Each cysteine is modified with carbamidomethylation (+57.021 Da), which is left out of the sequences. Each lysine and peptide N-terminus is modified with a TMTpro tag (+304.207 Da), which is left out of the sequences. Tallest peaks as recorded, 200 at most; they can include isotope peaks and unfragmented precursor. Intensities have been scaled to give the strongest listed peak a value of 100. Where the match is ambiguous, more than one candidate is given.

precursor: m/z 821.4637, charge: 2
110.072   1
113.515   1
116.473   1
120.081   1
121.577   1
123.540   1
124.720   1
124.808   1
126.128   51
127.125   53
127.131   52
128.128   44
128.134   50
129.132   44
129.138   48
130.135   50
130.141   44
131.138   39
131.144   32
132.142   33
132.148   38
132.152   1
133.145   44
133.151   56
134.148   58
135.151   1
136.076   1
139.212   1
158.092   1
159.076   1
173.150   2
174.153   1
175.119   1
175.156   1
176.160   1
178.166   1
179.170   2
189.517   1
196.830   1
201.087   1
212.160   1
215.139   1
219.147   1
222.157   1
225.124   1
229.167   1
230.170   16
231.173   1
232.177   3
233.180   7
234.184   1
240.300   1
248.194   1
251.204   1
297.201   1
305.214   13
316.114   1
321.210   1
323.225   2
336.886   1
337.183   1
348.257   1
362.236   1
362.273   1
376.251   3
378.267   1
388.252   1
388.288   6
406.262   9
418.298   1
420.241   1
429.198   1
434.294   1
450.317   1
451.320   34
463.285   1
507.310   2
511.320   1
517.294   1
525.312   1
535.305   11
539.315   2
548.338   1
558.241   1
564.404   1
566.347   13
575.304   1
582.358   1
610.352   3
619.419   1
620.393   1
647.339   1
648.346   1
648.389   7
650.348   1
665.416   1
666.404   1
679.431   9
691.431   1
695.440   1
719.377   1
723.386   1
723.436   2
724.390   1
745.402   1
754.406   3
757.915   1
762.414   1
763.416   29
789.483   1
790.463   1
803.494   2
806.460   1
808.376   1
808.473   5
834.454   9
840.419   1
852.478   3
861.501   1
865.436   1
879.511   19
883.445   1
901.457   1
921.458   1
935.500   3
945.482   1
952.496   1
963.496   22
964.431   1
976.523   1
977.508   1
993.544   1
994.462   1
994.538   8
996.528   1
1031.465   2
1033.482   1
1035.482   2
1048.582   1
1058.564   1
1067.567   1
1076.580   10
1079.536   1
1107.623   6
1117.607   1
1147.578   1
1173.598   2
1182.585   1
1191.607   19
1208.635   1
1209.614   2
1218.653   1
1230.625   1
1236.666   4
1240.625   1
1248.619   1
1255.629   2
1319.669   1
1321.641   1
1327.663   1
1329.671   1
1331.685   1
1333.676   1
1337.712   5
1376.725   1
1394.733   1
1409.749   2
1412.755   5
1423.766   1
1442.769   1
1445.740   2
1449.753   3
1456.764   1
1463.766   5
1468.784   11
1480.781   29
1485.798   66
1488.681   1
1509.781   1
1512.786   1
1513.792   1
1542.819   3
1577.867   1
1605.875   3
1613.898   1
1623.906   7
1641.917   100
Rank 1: TELDAEIDK 0.99
Modified residues: only the fixed ones
Chemical formula: C59[13C]14H122N12[15N]4O25
Theoretical neutral mass: 1640.9118 Da
Precursor neutral mass: 1640.913 Da
Residues the ladder does not order: none
Peaks accounted for: {"1641.917": "p", "134.148": "reporter", "133.151": "reporter", "127.125": "reporter", "127.131": "reporter", "126.128": "reporter", "128.134": "reporter", "130.135": "reporter", "129.138": "reporter", "133.145": "reporter", "129.132": "reporter", "130.141": "reporter", "128.128": "reporter", "131.138": "reporter", "132.148": "reporter", "451.320": "y1", "132.142": "reporter", "131.144": "reporter", "763.416": "b4", "963.496": "b6", "1191.607": "b8", "879.511": "y5", "566.347": "y2", "305.214": "tag ion", "535.305": "b2", "1076.580": "b7", "679.431": "y3", "406.262": "b1", "834.454": "b5", "994.538": "y6", "648.389": "b3", "1107.623": "y7", "808.473": "y4", "1236.666": "y8", "935.500": "a6", "1173.598": "b8-H2O", "507.310": "a2", "378.267": "a1", "620.393": "a3", "517.294": "b2-H2O", "1048.582": "a7", "806.460": "a5", "945.482": "b6-H2O", "976.523": "y6-H2O", "1058.564": "b7-H2O", "790.463": "y4-H2O", "1218.653": "y8-H2O", "132.152": "reporter", "429.198": "int. ELDA", "316.114": "int. DAE", "745.402": "b4-H2O", "548.338": "y2-H2O", "135.151": "reporter", "434.294": "y1-NH3", "977.508": "y6-NH3", "861.501": "y5-H2O"}

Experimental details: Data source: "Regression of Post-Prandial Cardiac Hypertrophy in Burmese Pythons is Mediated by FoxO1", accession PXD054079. Species: Python bivittatus. Conditions of this sample: material: heart ventricle tissue; mixed: pooled feeding timepoints (TMT multiplex). Peptides were generated by digestion with trypsin. The instrument in this experiment was Q Exactive HF-X. Fragment peaks have been charge-reduced to 1+ wherever their charge could be determined.